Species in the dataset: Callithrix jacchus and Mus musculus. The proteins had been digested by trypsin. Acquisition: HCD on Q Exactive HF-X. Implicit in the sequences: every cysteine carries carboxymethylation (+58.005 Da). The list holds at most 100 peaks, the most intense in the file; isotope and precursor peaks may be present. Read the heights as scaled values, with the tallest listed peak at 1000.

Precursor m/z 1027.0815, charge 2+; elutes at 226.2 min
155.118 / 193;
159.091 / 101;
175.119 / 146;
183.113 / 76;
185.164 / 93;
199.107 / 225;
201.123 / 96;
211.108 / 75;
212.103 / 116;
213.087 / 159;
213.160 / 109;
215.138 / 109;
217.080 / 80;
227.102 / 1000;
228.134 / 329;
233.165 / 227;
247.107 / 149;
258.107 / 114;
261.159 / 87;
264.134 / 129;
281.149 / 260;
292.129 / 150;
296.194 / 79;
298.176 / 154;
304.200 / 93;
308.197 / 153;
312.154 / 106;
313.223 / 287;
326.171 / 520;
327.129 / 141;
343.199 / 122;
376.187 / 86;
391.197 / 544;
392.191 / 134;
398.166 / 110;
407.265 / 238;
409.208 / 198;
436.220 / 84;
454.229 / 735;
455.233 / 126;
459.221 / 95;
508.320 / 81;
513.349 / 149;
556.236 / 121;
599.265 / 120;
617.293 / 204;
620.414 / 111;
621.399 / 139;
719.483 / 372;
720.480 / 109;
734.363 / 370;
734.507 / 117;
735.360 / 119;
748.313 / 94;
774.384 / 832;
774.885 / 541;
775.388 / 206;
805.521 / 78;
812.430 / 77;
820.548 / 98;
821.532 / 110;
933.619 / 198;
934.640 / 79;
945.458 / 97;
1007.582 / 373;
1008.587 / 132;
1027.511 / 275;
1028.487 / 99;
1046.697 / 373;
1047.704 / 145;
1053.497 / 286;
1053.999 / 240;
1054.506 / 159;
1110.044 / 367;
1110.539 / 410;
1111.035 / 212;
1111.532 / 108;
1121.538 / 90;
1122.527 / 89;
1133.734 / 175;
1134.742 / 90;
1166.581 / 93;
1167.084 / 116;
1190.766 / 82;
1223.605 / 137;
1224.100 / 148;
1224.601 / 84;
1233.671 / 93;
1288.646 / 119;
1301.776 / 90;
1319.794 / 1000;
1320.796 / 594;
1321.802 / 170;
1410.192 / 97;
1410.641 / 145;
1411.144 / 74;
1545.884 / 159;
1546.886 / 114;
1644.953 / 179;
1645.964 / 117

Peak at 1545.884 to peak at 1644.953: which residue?
Gap 99.069: valine (V), residue mass 99.068.

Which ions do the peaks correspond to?
y2 +YV (281.149), y3 +Q (409.208), y6 +PEV (734.363), b3 +KLA (313.223), b6 +PPL (620.414), b7 +V (719.483), b9 +TL (933.619), b10 +L (1046.697), b11 +S (1133.734), b13 +GE (1319.794), b15 +PE (1545.884), b16 +V (1644.953), y3-H2O (391.197), b3-NH3 (296.194), b13-H2O (1301.776), int. PPL (308.197), int. PEV (326.171), int. PPLV (407.265), int. PEVQ (454.229), int. PEVQY (617.293), int. PPLVTL (621.399), int. PEVQ isotope (455.233), b7 isotope (720.480), y6 isotope (735.360), b10 isotope (1047.704), b11 isotope (1134.742), b13 isotope (1320.796), b13 2nd isotope (1321.802), b15 isotope (1546.886), b16 isotope (1645.964)

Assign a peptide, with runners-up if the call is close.
KLAPPLVTLLSGEPEVQYV
Confidence: confident, 99%

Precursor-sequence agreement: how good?
By calculation the m/z is 1027.0826, which means an error of -1.1 ppm.

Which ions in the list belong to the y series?
y2, y3 and y6.